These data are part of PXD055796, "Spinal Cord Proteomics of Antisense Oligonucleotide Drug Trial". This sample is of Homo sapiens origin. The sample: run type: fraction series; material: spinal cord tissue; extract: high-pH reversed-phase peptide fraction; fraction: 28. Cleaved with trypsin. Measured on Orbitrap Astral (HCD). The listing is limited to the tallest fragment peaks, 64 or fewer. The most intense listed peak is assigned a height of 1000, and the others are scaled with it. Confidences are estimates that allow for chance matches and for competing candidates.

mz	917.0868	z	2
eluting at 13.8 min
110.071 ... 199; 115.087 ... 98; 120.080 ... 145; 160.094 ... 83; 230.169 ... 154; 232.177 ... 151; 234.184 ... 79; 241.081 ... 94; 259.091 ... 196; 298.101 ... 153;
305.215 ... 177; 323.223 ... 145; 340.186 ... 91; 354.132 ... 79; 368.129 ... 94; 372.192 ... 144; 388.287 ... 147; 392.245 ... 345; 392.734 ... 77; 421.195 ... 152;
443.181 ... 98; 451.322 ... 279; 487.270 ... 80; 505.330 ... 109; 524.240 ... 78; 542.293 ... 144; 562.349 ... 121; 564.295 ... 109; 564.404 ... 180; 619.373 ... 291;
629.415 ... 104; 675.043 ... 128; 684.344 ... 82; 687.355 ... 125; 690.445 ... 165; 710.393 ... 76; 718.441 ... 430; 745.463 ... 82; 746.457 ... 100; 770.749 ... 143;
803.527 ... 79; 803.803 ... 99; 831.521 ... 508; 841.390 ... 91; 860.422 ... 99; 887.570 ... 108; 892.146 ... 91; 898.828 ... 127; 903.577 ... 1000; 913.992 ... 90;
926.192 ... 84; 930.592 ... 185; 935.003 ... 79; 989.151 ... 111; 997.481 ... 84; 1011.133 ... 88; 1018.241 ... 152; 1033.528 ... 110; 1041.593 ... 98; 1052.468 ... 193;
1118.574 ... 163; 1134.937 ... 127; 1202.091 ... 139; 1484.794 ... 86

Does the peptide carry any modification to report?
Yes, it has a TMTpro tag on the N-terminus and a TMTpro tag on K12.

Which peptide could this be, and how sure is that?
{"(tmtpro)-SIGGVLVPLELK(tmtpro)": "almost certain, 99%"}

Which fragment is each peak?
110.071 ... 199 ?; 115.087 ... 98 ?; 120.080 ... 145 ?; 160.094 ... 83 ?; 230.169 ... 154 ?; 232.177 ... 151 ?; 234.184 ... 79 ?; 241.081 ... 94 ?; 259.091 ... 196 ?; 298.101 ... 153 ?;
305.215 ... 177 tag ion; 323.223 ... 145 ?; 340.186 ... 91 internal PLE; 354.132 ... 79 ?; 368.129 ... 94 ?; 372.192 ... 144 ?; 388.287 ... 147 ?; 392.245 ... 345 b1; 392.734 ... 77 ?; 421.195 ... 152 ?;
443.181 ... 98 ?; 451.322 ... 279 y1; 487.270 ... 80 ?; 505.330 ... 109 b2; 524.240 ... 78 ?; 542.293 ... 144 ?; 562.349 ... 121 b3; 564.295 ... 109 ?; 564.404 ... 180 y2; 619.373 ... 291 b4;
629.415 ... 104 ?; 675.043 ... 128 ?; 684.344 ... 82 ?; 687.355 ... 125 ?; 690.445 ... 165 a5; 710.393 ... 76 ?; 718.441 ... 430 b5; 745.463 ... 82 ?; 746.457 ... 100 ?; 770.749 ... 143 ?;
803.527 ... 79 a6; 803.803 ... 99 ?; 831.521 ... 508 b6; 841.390 ... 91 ?; 860.422 ... 99 ?; 887.570 ... 108 ?; 892.146 ... 91 ?; 898.828 ... 127 ?; 903.577 ... 1000 y5; 913.992 ... 90 ?;
926.192 ... 84 ?; 930.592 ... 185 b7; 935.003 ... 79 ?; 989.151 ... 111 ?; 997.481 ... 84 ?; 1011.133 ... 88 ?; 1018.241 ... 152 ?; 1033.528 ... 110 ?; 1041.593 ... 98 ?; 1052.468 ... 193 ?;
1118.574 ... 163 ?; 1134.937 ... 127 ?; 1202.091 ... 139 ?; 1484.794 ... 86 ?

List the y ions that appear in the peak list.
y1, y2 and y5.

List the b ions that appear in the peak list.
b1, b2, b3, b4, b5, b6 and b7.